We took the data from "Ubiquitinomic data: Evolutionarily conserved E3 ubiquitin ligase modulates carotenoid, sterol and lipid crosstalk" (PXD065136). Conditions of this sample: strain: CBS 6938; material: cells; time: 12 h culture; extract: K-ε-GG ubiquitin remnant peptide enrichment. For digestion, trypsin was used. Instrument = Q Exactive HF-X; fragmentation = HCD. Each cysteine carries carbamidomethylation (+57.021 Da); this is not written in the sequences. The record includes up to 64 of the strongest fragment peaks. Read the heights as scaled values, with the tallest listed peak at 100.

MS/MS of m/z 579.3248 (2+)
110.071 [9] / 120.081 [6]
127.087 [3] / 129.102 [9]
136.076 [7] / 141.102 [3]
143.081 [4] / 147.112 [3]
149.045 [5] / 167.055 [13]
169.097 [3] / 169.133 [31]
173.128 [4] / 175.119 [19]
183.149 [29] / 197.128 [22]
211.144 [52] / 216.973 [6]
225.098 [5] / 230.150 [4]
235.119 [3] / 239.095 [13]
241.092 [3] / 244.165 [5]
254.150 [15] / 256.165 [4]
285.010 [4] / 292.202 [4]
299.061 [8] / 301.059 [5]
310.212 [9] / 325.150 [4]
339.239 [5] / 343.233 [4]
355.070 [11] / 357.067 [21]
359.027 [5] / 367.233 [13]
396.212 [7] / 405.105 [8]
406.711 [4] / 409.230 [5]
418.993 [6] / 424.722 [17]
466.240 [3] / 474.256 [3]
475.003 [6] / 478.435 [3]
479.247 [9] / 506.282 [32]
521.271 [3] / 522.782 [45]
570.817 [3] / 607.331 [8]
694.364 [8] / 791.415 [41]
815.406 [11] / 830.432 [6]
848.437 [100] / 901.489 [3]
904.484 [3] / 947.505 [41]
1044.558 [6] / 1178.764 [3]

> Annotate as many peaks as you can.
175.12 (y1 +R), 409.23 (y3 +PH), 506.28 (y4 +P), 607.33 (y5 +T), 694.36 (y6 +S), 791.42 (y7 +P), 396.21 (y7++), 848.44 (y8 +G), 424.72 (y8++), 947.51 (y9 +V), 474.26 (y9++), 1044.56 (y10 +P), 522.78 (y10++), 211.14 (b2 +LP), 310.21 (b3 +V), 367.23 (b4 +G), 830.43 (y8-H2O), 292.20 (b3-H2O), 183.15 (a2), 339.24 (a4), 570.82 (precursor-NH3++), 169.13 (internal-PV-CO), 197.13 (internal-PV), 235.12 (internal-PH), 254.15 (internal-PVG), 110.07 (imm(H))

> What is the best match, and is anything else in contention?
  LPVGPSTPPHR - 99%

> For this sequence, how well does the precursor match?
Calculation gives m/z 579.3249, hence an error of -0.2 ppm.